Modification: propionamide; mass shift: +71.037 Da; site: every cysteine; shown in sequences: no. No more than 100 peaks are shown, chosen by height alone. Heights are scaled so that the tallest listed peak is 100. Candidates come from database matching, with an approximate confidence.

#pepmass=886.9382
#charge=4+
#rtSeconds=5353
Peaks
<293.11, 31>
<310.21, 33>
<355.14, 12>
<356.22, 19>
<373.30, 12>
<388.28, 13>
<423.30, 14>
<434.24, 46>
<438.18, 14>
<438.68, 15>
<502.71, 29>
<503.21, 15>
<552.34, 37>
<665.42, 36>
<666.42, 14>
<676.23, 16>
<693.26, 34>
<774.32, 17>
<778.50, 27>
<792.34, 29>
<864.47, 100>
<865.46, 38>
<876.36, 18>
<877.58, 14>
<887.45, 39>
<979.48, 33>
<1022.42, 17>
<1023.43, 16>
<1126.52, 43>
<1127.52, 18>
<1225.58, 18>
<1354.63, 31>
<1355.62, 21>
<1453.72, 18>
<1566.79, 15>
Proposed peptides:
  QCDQFVTEYEPVLIEILVEVM(ox)DPSFVCLK, probable, 90%
Modified residues: oxidation on M21 | Theoretical neutral mass: 3543.7227 Da | Precursor mass error: +0.3 ppm | Explained intensity: 75% | Backbone bonds with an ion: 11 of 28 | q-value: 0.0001 | Protein: Prosaposin (PSAP, P26779) | Stretches of unproven order: Q1-F5, T7-E8, Y9-I16, P23-V26, C27-K29
Fragment assignments:
864.47 y7
434.24 y3
1126.52 y9
552.34 internal PVLIE
665.42 internal PVLIEI
693.26 b5
979.48 y8
310.21 internal PVL
1354.63 y11
293.11 internal EY
792.34 b6
1355.62 y11 13C
356.22 internal LIE
1127.52 y9 13C
876.36 b7-NH3
1225.58 y10
1453.72 y12
1022.42 b8
774.32 b6-H2O
1023.43 b8 13C
676.23 b5-NH3
1566.79 y13
423.30 internal PVLI
666.42 internal PVLIEI 13C

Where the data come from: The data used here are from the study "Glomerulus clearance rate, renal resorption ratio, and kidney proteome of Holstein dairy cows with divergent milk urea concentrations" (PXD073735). The sample was taken from Bos taurus. Conditions of this sample: strain: German Holstein; material: kidney cortex and medulla; medium: total mixed ration, 15% crude protein. Enzyme used for proteolysis: trypsin. Spectra from Q Exactive HF.